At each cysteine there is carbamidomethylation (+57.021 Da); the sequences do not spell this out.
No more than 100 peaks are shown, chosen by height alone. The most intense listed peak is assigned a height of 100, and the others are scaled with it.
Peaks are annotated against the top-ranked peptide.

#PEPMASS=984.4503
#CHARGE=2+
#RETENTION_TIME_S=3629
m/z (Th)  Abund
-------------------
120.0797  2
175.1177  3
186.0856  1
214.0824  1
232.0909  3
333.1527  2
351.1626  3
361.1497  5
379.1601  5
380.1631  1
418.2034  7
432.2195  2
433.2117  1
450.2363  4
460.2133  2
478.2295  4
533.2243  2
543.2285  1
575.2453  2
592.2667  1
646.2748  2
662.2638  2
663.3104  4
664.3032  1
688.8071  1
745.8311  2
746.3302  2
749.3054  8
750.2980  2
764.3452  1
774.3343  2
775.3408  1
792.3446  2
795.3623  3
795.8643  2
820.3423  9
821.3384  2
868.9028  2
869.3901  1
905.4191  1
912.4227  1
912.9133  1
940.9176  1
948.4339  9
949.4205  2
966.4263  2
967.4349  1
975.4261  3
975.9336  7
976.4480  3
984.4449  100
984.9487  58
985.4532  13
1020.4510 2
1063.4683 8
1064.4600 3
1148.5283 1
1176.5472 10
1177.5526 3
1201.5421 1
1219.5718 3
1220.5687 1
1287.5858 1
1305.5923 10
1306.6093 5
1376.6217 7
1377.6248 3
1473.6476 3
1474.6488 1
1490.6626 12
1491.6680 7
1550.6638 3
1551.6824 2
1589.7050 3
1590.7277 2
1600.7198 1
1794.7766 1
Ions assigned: 120.0797 [F immonium], 175.1177 [y1], 186.0856 [int NA], 214.0824 [b3-H2O], 232.0909 [b3], 351.1626 [a4], 361.1497 [b4-H2O], 379.1601 [b4], 380.1631 [b4 isotope], 418.2034 [y3], 432.2195 [int FVNA], 460.2133 [b5-H2O], 478.2295 [b5], 533.2243 [y4], 575.2453 [b6-NH3], 592.2667 [b6], 646.2748 [b7-NH3], 662.2638 [y5], 663.3104 [b7], 688.8071 [y12(2+)], 745.8311 [y13(2+)], 746.3302 [y13(2+) isotope], 749.3054 [y6], 774.3343 [b8-H2O], 775.3408 [b8-H2O isotope], 792.3446 [b8], 795.3623 [y14(2+)], 795.8643 [y14(2+) isotope], 820.3423 [y7], 821.3384 [y7 isotope], 868.9028 [y15(2+)], 905.4191 [b9], 912.4227 [y16(2+)], 940.9176 [y17(2+)], 948.4339 [y8], 975.4261 [p-H2O(2+)], 975.9336 [p-NH3(2+)], 984.4449 [p(2+)], 984.9487 [p(2+) isotope], 985.4532 [p(2+) 2nd isotope], 1020.4510 [b10], 1063.4683 [y9], 1148.5283 [b11], 1176.5472 [y10], 1177.5526 [y10 isotope], 1219.5718 [b12], 1220.5687 [b12 isotope], 1287.5858 [y11-H2O], 1305.5923 [y11], 1376.6217 [y12], 1377.6248 [y12 isotope], 1473.6476 [y13-NH3], 1474.6488 [y13-NH3 isotope], 1490.6626 [y13], 1491.6680 [y13 isotope], 1550.6638 [b15], 1589.7050 [y14]
Proposed sequence: SGSFVNAELDKASEDNER (confident, 99%)
Elemental formula: C80H126N24O34
Calculated monoisotopic mass: 1966.8868 Da
Precursor mass error: -0.4 ppm
Bond coverage: 16 of 17
Order not fixed by the main ion series: N16-E17

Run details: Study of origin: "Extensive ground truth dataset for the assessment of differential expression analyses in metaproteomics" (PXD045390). For digestion, trypsin was used. MS instrument: Orbitrap Exploris 480 | fragmentation: HCD.